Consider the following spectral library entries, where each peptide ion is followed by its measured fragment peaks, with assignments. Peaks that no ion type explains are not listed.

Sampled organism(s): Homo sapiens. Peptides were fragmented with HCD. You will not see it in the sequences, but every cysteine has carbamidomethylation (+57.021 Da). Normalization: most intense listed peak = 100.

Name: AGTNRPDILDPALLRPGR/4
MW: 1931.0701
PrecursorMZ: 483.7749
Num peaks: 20
101.071 9 a2
129.066 5 b2
175.119 9 y1
329.192 4 y3
347.667 3 b7-H2O++
367.245 17 int LRP
391.756 5 y7++
431.767 4 y8-NH3++
440.280 100 y8++
480.329 22 int LLRP
497.794 6 y9++
568.326 3 y15+++
581.350 3 y5-NH3
602.012 4 y16+++
602.346 7 y16+++ M+1
610.875 3 y11++
621.018 14 y17+++
694.322 3 b7-H2O
712.335 7 b7
825.421 4 b8
How sure: 0.99

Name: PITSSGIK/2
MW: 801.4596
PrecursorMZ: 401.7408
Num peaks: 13
129.104 32 y1-H2O
130.087 13 y1-NH3
147.114 24 y1
183.151 80 a2
211.145 16 b2
215.140 2 int IT
312.195 4 b3
317.222 4 y3
392.733 5 prec-H2O++
404.252 7 y4
491.287 13 y5
592.334 100 y6
705.418 42 y7
How sure: 0.99